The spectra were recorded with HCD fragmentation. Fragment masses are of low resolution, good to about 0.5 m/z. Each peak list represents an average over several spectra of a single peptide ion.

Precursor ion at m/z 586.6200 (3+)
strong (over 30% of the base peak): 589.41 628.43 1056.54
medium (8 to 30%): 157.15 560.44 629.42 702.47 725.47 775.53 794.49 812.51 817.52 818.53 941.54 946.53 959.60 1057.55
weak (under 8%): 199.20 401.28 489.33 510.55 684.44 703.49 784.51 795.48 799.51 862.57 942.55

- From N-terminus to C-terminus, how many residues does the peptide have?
  15 residues in total.

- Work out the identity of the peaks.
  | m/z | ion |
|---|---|
| 401.28 | y_3 +EPR |
| 589.41 | y_5 +TS |
| 702.47 | y_6 +L |
| 817.52 | y_7 +D |
| 946.53 | y_8 +E |
| 628.43 | b_5 |
| 725.47 | b_6 +P |
| 812.51 | b_7 +S |
| 941.54 | b_8 +E |
| 1056.54 | b_9 +D |
| 157.15 | y_1-18 |
| 684.44 | y_6-18 |
| 799.51 | y_7-18 |
| 794.49 | b_7-18 |
| 629.42 | b_5+i |
| 703.49 | y_6+i |
| 818.53 | y_7+i |
| 942.55 | b_8+i |
| 1057.55 | b_9+i |

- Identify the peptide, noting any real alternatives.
  1) RLWGDPSEDLTSEPR - 0.99

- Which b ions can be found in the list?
  b5, b6, b7, b8 and b9.

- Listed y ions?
  y3, y5, y6, y7 and y8.

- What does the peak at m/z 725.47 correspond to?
  The ion b_6 gives the peak at m/z 725.47; it corresponds to the first 6 residues (RLWGDP), charge 1+.